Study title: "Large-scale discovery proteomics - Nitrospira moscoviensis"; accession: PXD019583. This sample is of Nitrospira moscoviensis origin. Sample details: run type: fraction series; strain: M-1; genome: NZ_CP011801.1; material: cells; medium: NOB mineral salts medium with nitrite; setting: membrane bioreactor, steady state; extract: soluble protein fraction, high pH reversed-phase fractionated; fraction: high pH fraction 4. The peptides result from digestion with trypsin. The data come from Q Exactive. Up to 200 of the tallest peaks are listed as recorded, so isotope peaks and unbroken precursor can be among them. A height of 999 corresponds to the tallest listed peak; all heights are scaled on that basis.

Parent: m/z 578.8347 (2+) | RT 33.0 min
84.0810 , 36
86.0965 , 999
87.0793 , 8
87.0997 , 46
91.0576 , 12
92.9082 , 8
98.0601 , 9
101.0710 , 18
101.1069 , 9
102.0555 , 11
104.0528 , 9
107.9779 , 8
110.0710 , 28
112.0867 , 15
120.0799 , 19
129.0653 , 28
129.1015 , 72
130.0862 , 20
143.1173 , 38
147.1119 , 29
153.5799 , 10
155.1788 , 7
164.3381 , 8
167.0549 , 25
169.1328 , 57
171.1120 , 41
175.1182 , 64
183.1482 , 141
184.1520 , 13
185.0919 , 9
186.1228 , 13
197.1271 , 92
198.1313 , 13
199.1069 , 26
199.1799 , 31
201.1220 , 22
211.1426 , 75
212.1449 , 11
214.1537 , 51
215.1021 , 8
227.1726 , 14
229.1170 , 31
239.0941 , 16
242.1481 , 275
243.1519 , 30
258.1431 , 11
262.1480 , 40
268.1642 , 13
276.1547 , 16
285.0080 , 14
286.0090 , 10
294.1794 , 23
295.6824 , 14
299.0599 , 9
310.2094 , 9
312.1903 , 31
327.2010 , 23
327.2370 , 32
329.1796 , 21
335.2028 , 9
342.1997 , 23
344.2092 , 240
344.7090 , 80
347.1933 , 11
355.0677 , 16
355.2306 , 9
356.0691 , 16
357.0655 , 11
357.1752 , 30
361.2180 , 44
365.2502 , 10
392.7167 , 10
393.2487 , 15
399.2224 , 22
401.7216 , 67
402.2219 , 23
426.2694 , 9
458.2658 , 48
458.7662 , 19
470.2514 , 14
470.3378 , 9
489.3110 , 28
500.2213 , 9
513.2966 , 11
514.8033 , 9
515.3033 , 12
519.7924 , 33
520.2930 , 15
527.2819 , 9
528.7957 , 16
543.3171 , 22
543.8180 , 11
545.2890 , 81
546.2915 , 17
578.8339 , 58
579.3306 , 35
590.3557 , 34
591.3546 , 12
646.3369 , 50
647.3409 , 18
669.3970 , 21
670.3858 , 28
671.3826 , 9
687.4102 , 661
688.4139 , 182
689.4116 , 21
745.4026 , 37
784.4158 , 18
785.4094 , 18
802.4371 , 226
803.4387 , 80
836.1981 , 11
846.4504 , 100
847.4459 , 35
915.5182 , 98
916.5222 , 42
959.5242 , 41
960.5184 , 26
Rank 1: AGIIDPTKVSR
P(correct): 0.99
Modified residues: none | Elemental formula: C50H89N15O16 | Mass error: -5.5 ppm | Explained intensity: 73% | Source protein: Chaperonin GroEL (groEL, A0A0K2G9S5) | Protein positions: 490-500 | Taxon: Nitrospira moscoviensis | Precursor neutral mass: 1155.655 Da
Peak assignments: 86.0965 is imm L/I, 687.4102 is y(6)+, 242.1481 is b(3)+, 344.2092 is y(6)++, 802.4371 is y(7)+, 688.4139 is y(6)+ isotope, 915.5182 is y(8)+, 803.4387 is y(7)+ isotope, 344.7090 is y(6)++ isotope, 401.7216 is y(7)++, 175.1182 is y(1)+, 578.8339 is prec++, 214.1537 is a(3)+, 458.2658 is y(8)++, 87.0997 is imm L/I isotope, 361.2180 is y(3)+, 916.5222 is y(8)+ isotope, 171.1120 is int(GI), 262.1480 is y(2)+, 143.1173 is int(GI-CO), 84.0810 is imm K-NH3, 579.3306 is prec++ isotope, 590.3557 is y(5)+, 327.2370 is a(4)+, 199.1799 is int(II-CO), 229.1170 is int(ID), 243.1519 is b(3)+ isotope, 670.3858 is y(6)-NH3+, 489.3110 is y(4)+, 129.0653 is b(2)+, 199.1069 is int(PT), 327.2010 is int(PTK), 402.2219 is y(7)++ isotope, 342.1997 is int(IID), 201.1220 is int(ID-CO), 399.2224 is int(GIID), 543.3171 is y(10)++, 669.3970 is y(6)-H2O+, 689.4116 is y(6)+ 2nd isotope, 458.7662 is y(8)++ isotope, 101.0710 is a(2)+, 785.4094 is y(7)-NH3+, 112.0867 is imm R-NH3, 227.1726 is int(II), 295.6824 is y(5)++, 591.3546 is y(5)+ isotope, 515.3033 is y(9)++ isotope, 543.8180 is y(10)++ isotope, 513.2966 is int(PTKVS), 392.7167 is y(7)-H2O++, 426.2694 is int(PTKV), 335.2028 is y(6)-H2O++, 355.2306 is b(4)+, 514.8033 is y(9)++, 101.1069 is imm K
Another precursor seems to contribute: VPLTVTPTAEK [z=2] - 147.1119 is y(1)+, 197.1271 is b(2)+, 276.1547 is y(2)+, 310.2094 is b(3)+, 545.2890 is y(5)+, 646.3369 is y(6)+, 745.4026 is y(7)+, 846.4504 is y(8)+